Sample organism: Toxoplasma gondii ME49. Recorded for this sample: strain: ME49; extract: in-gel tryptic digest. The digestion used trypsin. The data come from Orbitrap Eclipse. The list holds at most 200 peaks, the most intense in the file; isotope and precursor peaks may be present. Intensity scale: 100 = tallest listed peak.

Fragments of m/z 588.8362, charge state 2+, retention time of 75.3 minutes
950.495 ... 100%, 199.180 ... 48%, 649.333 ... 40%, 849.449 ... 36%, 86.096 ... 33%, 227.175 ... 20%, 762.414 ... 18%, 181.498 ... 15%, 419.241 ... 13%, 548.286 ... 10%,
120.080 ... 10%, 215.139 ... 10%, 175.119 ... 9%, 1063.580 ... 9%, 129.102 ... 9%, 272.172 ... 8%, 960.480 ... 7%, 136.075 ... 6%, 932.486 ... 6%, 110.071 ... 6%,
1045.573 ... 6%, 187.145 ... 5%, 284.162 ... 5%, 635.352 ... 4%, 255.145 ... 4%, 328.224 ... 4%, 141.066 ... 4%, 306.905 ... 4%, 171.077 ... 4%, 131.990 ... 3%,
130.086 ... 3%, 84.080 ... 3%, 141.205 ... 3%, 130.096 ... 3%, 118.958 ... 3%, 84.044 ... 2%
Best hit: LLTSLTEFPR [confident, 99%]
Modified residues: none
Elemental formula: C54H89N13O16
Theoretical neutral mass: 1175.6550 Da
Precursor mass error: +2.4 ppm
Share of listed intensity explained: 83%
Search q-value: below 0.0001
What each peak is:
84.044,imm(E-H2O)
86.096,imm(L/I)
120.080,imm(F)
175.119,y1
187.145,int(LT-CO)
199.180,a2
215.139,int(LT)
227.175,b2
255.145,y2-NH3
272.172,y2
328.224,b3
419.241,y3
548.286,y4
649.333,y5
762.414,y6
849.449,y7
932.486,y8-H2O
950.495,y8
1045.573,y9-H2O
1063.580,y9